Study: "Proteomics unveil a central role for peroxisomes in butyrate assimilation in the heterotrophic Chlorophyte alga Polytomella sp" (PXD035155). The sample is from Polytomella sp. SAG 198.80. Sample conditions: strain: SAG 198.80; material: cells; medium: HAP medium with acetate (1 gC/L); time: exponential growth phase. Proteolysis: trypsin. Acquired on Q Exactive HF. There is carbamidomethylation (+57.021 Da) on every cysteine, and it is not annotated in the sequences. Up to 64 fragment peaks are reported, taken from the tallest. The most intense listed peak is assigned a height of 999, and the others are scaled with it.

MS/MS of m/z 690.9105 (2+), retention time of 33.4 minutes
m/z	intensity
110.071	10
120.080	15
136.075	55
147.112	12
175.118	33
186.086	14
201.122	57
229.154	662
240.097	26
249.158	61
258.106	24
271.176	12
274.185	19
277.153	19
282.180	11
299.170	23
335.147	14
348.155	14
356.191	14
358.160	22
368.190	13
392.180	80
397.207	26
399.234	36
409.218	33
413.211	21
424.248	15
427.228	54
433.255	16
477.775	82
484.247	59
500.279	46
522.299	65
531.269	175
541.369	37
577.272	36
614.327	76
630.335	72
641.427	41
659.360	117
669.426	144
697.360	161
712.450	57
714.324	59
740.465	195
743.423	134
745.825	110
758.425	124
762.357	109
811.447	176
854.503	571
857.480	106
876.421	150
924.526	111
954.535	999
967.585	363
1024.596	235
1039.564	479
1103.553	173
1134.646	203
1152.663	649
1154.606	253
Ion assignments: 229.154: y2, 541.369: b5, 669.426: b7, 740.465: b8, 854.503: b10, 967.585: b11, 1024.596: b12, 1152.663: b13, 397.207: y4-NH3, 1134.646: b13-H2O, 641.427: a7, 186.086: AGG internal, 299.170: IGQ internal, 356.191: GIGQ internal
Best match: KVTVLGAAGGIGQPL
Conf.: very strong
Could also be: none
Modifications: none
Molecular formula: C62H109N17O18
Calculated mass: 1379.8136 Da
Error: -5.2 ppm
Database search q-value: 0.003
From protein: Malate dehydrogenase (PPAR00522_LOCUS17819, A0A6U0Y689)
Protein positions: 26-40
Precursor neutral mass: 1379.806 Da
Specificity: one end was not made by the enzyme